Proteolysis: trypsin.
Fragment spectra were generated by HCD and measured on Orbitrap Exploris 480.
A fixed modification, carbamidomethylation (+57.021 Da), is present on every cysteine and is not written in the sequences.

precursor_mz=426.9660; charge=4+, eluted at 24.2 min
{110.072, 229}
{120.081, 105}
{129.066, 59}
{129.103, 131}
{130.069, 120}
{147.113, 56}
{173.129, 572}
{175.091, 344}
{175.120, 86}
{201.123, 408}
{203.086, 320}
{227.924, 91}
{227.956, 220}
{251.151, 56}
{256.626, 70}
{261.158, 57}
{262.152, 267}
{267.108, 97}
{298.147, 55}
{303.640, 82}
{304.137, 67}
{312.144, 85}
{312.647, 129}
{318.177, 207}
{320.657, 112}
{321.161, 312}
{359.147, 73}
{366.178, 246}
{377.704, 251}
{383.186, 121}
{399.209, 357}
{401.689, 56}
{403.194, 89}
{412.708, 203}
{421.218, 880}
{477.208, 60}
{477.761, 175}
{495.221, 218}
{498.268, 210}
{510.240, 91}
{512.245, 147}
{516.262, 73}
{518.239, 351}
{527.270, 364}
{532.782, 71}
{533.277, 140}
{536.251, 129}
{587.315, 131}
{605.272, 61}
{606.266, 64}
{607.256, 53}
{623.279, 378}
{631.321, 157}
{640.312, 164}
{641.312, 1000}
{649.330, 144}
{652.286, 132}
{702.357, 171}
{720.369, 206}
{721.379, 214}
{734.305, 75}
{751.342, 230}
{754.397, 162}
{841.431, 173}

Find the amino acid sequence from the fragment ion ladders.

From precursor m/z 426.9660 and charge 4+, the neutral mass comes to 1703.835 Da.

y series, C-terminal residue first, counted from water plus a proton (19.018):
y1 175.120: +156.102 = R
y2 262.152: +87.032 = S
y3 399.209: +137.057 = H
y4 527.270: +128.061 = Q
y5 641.312: +114.042 = N
y6 754.397: +113.085 = L/I
y7 841.431: +87.034 = S
What remains between the final y ion and the whole peptide (MH+)? 863.41 = an unread stretch

From a start of one proton (1.007), the b ions read from the N-terminal end:
b? 366.178: +365.171 = an unread stretch
b? 495.221: +129.043 = E
b? 623.279: +128.058 = Q
b? 751.342: +128.063 = Q

b 751.342 plus y 841.431 differs from the neutral mass plus two protons by 113.08 = L/I

From these steps alone: (365.171 Da)EQQLSLNQHSR. L stands for leucine or isoleucine, which have the same mass.

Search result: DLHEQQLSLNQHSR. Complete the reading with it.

365.171: DLH, 365.170 by calculation
The whole peptide comes to 1703.834 Da, against 1703.835 measured.

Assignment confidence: confident
Matched peaks: 641.312 [y5+]; 421.218 [y7++]; 201.123 [a2+]; 623.279 [b5+]; 527.270 [y4+]; 399.209 [y3+]; 321.161 [y5++]; 262.152 [y2+]; 377.704 [y6++]; 366.178 [b3+]; 751.342 [b6+]; 110.072 [Imm-H]; 495.221 [b4+]; 412.708 [y7-NH3++]; 477.761 [y8++]; 841.431 [y7+]; 754.397 [y6+]; 533.277 [y9-NH3++]; 312.647 [y5-NH3++]; 267.108 [HE internal]; 510.240 [y4-NH3+]; 175.120 [y1+]; 312.144 [b5++]; 734.305 [b6-NH3+]; 605.272 [b5-H2O+]; 477.208 [b4-H2O+]; 251.151 [LH internal]